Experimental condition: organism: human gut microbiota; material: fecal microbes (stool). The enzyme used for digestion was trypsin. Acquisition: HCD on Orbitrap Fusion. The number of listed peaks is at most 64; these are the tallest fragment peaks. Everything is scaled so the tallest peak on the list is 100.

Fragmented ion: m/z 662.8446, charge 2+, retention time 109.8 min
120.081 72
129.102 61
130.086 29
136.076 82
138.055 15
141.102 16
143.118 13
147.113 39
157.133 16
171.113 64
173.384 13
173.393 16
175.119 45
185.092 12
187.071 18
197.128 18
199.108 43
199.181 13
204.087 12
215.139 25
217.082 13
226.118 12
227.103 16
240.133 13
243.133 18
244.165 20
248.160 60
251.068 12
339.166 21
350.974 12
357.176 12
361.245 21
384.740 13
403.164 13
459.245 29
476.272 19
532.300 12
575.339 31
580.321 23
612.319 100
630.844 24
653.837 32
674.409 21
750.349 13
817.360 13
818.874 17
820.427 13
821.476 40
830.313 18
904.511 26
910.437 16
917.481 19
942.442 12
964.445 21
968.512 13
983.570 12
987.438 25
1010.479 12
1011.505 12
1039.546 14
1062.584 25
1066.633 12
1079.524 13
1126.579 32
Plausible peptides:
  TPSAM(+15.99)FVVDITK, 0.99
Calculated monoisotopic mass: 1323.6744 Da
Precursor error: +0.2 ppm
Matched intensity: 62%
Cleavages seen: 11 of 11
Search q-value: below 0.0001
Stretches of unproven order: none
Peak identities: 147.113 (y_1), 248.160 (y_2), 361.245 (y_3), 476.272 (y_4), 575.339 (y_5), 674.409 (y_6), 821.476 (y_7), 968.512 (y_8), 1039.546 (y_9), 1126.579 (y_10), 612.319 (y_11(2+)), 199.108 (b_2), 357.176 (b_4), 750.349 (b_7), 964.445 (b_9), 129.102 (y_1-H2O), 130.086 (y_1-NH3), 459.245 (y_4-NH3), 904.511 (y_8-CH4SO), 1062.584 (y_10-CH4SO), 580.321 (y_11-CH4SO(2+)), 339.166 (b_4-H2O), 171.113 (a_2), 630.844 (p-CH4SO(2+)), 653.837 (p-H2O(2+)), 185.092 (int. PS), 197.128 (int. IT-H2O), 215.139 (int. IT), 403.164 (int. PSAM(+15.99)), 120.081 (immonium F)